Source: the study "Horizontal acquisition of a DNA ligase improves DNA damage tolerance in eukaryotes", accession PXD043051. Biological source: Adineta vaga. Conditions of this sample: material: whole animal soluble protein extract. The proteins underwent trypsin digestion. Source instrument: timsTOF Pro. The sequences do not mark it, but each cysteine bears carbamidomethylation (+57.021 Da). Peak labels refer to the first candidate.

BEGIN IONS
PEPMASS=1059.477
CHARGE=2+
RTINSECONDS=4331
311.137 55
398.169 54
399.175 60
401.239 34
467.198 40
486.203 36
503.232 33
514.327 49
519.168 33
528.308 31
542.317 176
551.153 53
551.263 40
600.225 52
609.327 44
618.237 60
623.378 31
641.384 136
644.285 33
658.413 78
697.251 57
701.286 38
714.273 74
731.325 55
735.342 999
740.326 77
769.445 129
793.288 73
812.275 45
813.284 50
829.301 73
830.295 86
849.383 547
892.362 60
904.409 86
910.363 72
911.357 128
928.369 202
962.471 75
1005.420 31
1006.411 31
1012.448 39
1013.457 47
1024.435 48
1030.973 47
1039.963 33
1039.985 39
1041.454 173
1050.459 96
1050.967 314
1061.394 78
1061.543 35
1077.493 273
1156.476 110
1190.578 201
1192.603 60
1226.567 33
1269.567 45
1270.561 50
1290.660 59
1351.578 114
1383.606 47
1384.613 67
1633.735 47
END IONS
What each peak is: 735.34 y6, 1050.97 parent-17^2, 928.37 b8, 1190.58 y10, 1050.46 parent-18^2, 904.41 y16^2, 714.27 b6, 829.30 b7, 910.36 b8-18, 1384.61 b12 isotope, 697.25 b6-17, 311.14 b2, 398.17 b3, 1383.61 b12, 1633.74 y14, 812.28 b7-17, 551.26 y4
Candidate peptides: {"FYSSNDDVVQLDPSNFDR": "90%"}
Modifications: none
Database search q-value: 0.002
Neutral mass: 2116.939 Da
Specificity: one end was not made by the enzyme
Residues whose order the peaks leave open: F1-Y2, N5-D6, V9-D12, P13-S14, N15-R18